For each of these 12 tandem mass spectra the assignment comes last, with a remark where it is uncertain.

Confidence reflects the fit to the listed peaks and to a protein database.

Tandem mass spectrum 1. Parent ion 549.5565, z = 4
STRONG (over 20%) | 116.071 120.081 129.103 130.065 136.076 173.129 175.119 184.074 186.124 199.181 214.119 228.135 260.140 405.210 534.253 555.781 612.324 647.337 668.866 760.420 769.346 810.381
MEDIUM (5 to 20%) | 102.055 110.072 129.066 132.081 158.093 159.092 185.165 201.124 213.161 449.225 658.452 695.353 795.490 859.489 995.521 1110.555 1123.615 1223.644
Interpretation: NVKGPVREDDILVLLESE[Methyl]R (strong)
Chemical formula: C95H163N27O32
Backbone bonds with an ion: 10 of 18
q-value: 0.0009
Protein: Small ribosomal subunit protein eS28 (rps-28, Q7S6W5)
Order taken from the database: N1-V2, K3-D9, S17-E18
Matched peaks:
y1 175.119
y3 405.210
y4 534.253
y5 647.337
y6 760.420
y7 859.489
b2 214.119
b9 995.521
b10 1110.555
b10^2 555.781
b11 1223.644
b11^2 612.324
b12^2 668.866
y1-NH3 158.093
a2 186.124
int. LV-CO 185.165
int. LV 213.161
immonium E 102.055

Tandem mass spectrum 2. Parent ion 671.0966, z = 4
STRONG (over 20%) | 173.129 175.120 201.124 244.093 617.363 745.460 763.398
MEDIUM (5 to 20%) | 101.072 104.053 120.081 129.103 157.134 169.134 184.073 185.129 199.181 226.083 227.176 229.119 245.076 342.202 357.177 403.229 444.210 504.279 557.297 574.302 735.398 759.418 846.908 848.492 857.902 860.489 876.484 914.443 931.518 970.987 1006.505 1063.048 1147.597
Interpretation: not identified

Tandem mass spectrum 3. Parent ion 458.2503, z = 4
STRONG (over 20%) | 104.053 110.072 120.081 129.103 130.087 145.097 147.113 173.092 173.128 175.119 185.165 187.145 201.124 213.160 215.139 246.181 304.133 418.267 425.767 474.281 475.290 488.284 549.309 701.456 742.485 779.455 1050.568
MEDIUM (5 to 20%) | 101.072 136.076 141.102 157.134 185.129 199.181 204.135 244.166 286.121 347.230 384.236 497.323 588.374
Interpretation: LNRLPAGGVGDMVMATVK isolated at M+1 (very strong)
Chemical formula: C78H137N23O23S2
Backbone bonds with an ion: 9 of 17
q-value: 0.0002
Protein: 60S ribosomal protein L23 (NCU02905, Q7SHJ9)
Order taken from the database: L1-R3, P5-G8, V9-D11, M12-V13
Matched peaks:
y1 147.113
y2 246.181
y3 347.230
y4 418.267
y5 549.309
b3 384.236
b4 497.323
b8 779.455
b11 1050.568
y1-H2O 129.103
y1-NH3 130.087
y4-NH3^2 201.124
int. MAT-H2O 286.121
int. MAT 304.133
immonium M 104.053

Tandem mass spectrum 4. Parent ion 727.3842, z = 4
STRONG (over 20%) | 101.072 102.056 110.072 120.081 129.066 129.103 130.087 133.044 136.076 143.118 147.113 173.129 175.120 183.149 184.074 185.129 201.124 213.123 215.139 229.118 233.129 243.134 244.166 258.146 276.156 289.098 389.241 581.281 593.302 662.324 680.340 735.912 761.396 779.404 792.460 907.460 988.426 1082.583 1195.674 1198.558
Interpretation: no confident match

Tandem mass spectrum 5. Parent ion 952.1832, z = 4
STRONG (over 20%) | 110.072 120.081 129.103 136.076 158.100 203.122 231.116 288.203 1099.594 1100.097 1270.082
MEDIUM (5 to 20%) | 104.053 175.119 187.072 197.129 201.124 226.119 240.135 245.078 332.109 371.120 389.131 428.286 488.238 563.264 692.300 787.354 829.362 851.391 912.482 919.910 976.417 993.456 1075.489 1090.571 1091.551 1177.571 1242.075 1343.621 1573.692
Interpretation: MVLSGEGSDEIFGGYLYFHGAPNKEEFHEEC[Carbamidomethyl]VR isolated at M+2 (strong)
Chemical formula: C169H243N43O54S2
Backbone bonds with an ion: 12 of 32
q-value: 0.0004
Protein: asparagine synthase (glutamine-hydrolyzing) (NCU04303, Q1K728)
Order taken from the database: M1-V2, L3-I11, G13-Y17, G20-A21, P22-E26, E30-V32
Matched peaks:
y1 175.119
y4 563.264
y5 692.300
y6 829.362
y7 976.417
y12 1573.692
y12^2 787.354
y14^2 851.391
y15^2 919.910
y16^2 993.456
y21^2 1270.082
y22^2 1343.621
b2 231.116
a2 203.122
int. GE 187.072
int. LS 201.124
int. GAP 226.119
int. DE 245.078
int. SDE 332.109
int. EGSD 389.131
immonium M 104.053
immonium H 110.072
immonium F 120.081
immonium Y 136.076

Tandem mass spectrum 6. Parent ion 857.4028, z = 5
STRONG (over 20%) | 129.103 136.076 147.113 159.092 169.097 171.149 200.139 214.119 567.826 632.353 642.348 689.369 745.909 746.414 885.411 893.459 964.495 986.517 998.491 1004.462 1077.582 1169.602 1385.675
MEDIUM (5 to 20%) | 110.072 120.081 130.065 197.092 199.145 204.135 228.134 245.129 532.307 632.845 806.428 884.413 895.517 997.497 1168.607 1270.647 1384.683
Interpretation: VVLDTGSSNLWVPSSQC[Carbamidomethyl]GSIAC[Carbamidomethyl]YLHN[Deamidated]KYESSESSTYKK (very weak); VVLDTGSSNLWVPSSQC[Carbamidomethyl]GSIAC[Carbamidomethyl]YLHNKYESSESSTYKK isolated at M+1 (very weak); VVLDTGSSNLWVPSSQ[Deamidated]C[Carbamidomethyl]GSIAC[Carbamidomethyl]YLHNKYESSESSTYKK (very weak)
A deamidated peptide is hard to tell from a heavier isotope of the unmodified one.
Matched peaks, assuming the first:
y1 147.113
b2 199.145
b10 986.517
y1-H2O 129.103
y9-H2O 998.491
a2 171.149
immonium H 110.072
immonium Y 136.076
immonium W 159.092

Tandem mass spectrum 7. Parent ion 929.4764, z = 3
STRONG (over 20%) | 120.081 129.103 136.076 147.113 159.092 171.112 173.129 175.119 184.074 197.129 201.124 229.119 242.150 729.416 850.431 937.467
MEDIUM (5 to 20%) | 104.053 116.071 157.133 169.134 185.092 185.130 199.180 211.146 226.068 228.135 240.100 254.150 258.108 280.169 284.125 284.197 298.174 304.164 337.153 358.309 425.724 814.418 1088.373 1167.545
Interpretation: GLALGASTVM[Oxidation]MGGLLAGTTESPGTSFVSR isolated at M+2 (very weak); GLALGASTVMM[Oxidation]GGLLAGTTESPGTSFVSR isolated at M+2 (very weak)
Too few site-determining ions to place the modification firmly.
Matched peaks, assuming the first:
y1 175.119
y8 850.431
y8^2 425.724
y9 937.467
y11 1167.545
b2 171.112
b3 242.150
int. GGL 228.135
int. GLL 284.197
immonium M 104.053
immonium F 120.081

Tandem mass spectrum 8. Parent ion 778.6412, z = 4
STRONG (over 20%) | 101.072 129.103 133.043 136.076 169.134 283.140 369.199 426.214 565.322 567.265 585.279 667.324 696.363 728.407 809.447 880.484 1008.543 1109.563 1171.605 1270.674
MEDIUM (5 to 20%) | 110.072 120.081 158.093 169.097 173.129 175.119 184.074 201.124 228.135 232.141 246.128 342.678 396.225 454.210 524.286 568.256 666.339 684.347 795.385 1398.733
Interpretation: QWGVNVQC[Carbamidomethyl]LSGSPANLQVYQAIMPVHGR isolated at M+2 (moderate); QWGVNVQC[Carbamidomethyl]LSGSPAN[Deamidated]LQVYQAIMPVHGR isolated at M+1 (very weak)
A deamidated peptide is hard to tell from a heavier isotope of the unmodified one.
Protein: Serine hydroxymethyltransferase, cytosolic (for, P34898)
Matched peaks, assuming the first:
y1 175.119
y2 232.141
y3 369.199
y5 565.322
y6 696.363
y7 809.447
y8 880.484
y9 1008.543
y10 1171.605
y11 1270.674
y12 1398.733
b5 585.279
b6 684.347
y1-NH3 158.093
b4-NH3 454.210
b5-H2O 567.265
b5-NH3 568.256
b6-H2O 666.339
b6-NH3 667.324
b7-NH3 795.385
a1 101.072
int. PA 169.097
int. LS-CO 173.129
int. LS 201.124
int. VQ 228.135
int. PAN 283.140
int. PANL 396.225
int. PANLQ 524.286
immonium H 110.072
immonium C(cam) 133.043
immonium Y 136.076

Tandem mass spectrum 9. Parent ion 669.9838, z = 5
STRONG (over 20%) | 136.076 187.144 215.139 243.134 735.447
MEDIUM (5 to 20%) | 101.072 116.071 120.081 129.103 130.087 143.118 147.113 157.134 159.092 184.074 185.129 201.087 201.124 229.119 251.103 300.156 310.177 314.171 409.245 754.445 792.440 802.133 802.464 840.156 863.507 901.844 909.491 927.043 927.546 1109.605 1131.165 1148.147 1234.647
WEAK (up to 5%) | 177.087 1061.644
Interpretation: none found

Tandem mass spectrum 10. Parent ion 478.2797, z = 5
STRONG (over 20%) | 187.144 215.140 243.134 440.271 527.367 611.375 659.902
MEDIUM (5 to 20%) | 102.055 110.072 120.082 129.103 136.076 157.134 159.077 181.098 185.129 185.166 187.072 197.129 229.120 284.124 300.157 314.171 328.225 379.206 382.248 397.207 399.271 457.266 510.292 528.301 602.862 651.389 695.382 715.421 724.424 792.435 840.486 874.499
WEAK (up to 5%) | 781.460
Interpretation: TLLEAIDAIEPPKRPTDKPLR[Methyl] (strong)
Chemical formula: C107H183N29O32
Backbone bonds with an ion: 9 of 20
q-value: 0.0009
Protein: Elongation factor 1-alpha (tef-1, Q01372)
Order taken from the database: T1-L2, I6-I9, P12-D17, P19-R21
Matched peaks:
y3 399.271
y4 527.367
y10^2 611.375
y11^2 659.902
y11^3 440.271
y12^2 724.424
b2 215.140
b3 328.225
b4 457.266
b5 528.301
y3-NH3 382.248
y10-NH3^2 602.862
y11-NH3^2 651.389
y12-H2O^2 715.421
b2-H2O 197.129
b5-H2O 510.292
a2 187.144
int. AI-CO 157.134
int. DA-CO 159.077
int. AI 185.129
int. DA 187.072
int. ID 229.120
int. LE 243.134
int. AID 300.157
int. LEA 314.171
int. PKRPTD 695.382
immonium E 102.055

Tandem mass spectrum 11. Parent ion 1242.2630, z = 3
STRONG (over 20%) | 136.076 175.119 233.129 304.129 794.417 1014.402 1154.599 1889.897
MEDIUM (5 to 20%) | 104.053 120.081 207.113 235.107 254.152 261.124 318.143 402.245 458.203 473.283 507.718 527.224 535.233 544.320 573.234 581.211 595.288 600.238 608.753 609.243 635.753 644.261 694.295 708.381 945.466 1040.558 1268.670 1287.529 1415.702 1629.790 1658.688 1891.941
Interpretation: EHGM[Oxidation]GAIMNGMAAYGTLIPYGGTFLNFVSYAAGAVR isolated at M+1 (strong)
Chemical formula: C167H251N43O48S3
Backbone bonds with an ion: 12 of 35
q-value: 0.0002
Protein: Transketolase (NCU01328, F5HDV2)
Order taken from the database: E1-G10, Y14-I18, P19-L25, F27-V28, S29-Y30, G33-V35
Matched peaks:
y1 175.119
y4 402.245
y5 473.283
y6 544.320
y8 794.417
y10 1040.558
y11 1154.599
y18^2 945.466
b10 1014.402
b10^2 507.718
b11^2 573.234
b12^2 608.753
b13 1287.529
b13^2 644.261
b6-H2O 581.211
b7-H2O 694.295
b12-NH3^2 600.238
b13-NH3^2 635.753
int. AY-CO 207.113
int. PY-CO 233.129
int. AY 235.107
int. PY 261.124
int. PYG 318.143
immonium M 104.053
immonium F 120.081
immonium Y 136.076

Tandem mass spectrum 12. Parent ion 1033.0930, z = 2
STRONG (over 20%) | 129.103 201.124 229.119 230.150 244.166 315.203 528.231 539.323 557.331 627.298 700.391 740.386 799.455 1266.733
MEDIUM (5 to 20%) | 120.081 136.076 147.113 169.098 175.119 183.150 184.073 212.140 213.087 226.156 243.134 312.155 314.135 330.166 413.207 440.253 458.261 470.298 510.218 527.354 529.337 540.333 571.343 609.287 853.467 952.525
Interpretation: DLTKVE[Methyl]VPTDVDVILVAPK (strong)
Chemical formula: C94H161N21O30
Backbone bonds with an ion: 10 of 18
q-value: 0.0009
Protein: Ketol-acid reductoisomerase, mitochondrial (ilv-2, P38674)
Order taken from the database: D1-L2, P8-I14, L15-V16
Matched peaks:
y1 147.113
y2 244.166
y3 315.203
y5 527.354
y12 1266.733
b2 229.119
b3 330.166
b4 458.261
b5 557.331
b6 700.391
b7 799.455
y1-H2O 129.103
y2-H2O 226.156
b3-H2O 312.155
b4-H2O 440.253
b5-H2O 539.323
a2 201.124
a5 529.337
int. AP 169.098
int. TK-H2O 212.140
int. TK 230.150
int. VE[Methyl] 243.134
int. PTD 314.135
int. VPTD 413.207
int. KVE[Methyl]V 470.298
int. PTDVD 528.231
int. PTDVDV 627.298

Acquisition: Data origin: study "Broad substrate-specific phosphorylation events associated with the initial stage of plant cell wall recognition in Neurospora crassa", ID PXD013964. The biological source of the sample is Neurospora crassa. Conditions of this sample: strain: FGSC 2489; genotype: wild type; medium: Vogel's salts, pre-grown on 2% sucrose; treatment: D-galacturonic acid + L-rhamnose; dose: 1 mM each; time: 2 minute. Digestion was done with trypsin. Spectrometer: Q Exactive.